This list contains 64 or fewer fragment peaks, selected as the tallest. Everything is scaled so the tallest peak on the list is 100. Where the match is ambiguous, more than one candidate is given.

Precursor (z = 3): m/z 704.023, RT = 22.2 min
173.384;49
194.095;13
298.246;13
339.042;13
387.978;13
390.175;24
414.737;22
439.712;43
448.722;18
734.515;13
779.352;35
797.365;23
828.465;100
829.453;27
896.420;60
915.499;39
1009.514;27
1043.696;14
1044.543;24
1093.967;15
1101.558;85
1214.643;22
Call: [Carbamidomethyl]-HASASQGTVIGESPAAGQSVAK - 0.30
Observed mass: 2109.047 Da
Fragment ions: y9 = 828.465, y12 = 1101.558, b9 = 896.420, b9-H2O^2+ = 439.712, y10 = 915.499, b8-H2O = 779.352, b10 = 1009.514, b8-H2O^2+ = 390.175, y11 = 1044.543, b8 = 797.365, y9^2+ = 414.737, y13 = 1214.643, b9^2+ = 448.722

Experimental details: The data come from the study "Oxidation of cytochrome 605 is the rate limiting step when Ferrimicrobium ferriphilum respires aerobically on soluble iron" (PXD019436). Organism: Ferrimicrobium acidiphilum DSM 19497. Recorded for this sample: strain: DSM 19497; material: cells. For digestion, trypsin was used. Instrument: Orbitrap Fusion, HCD.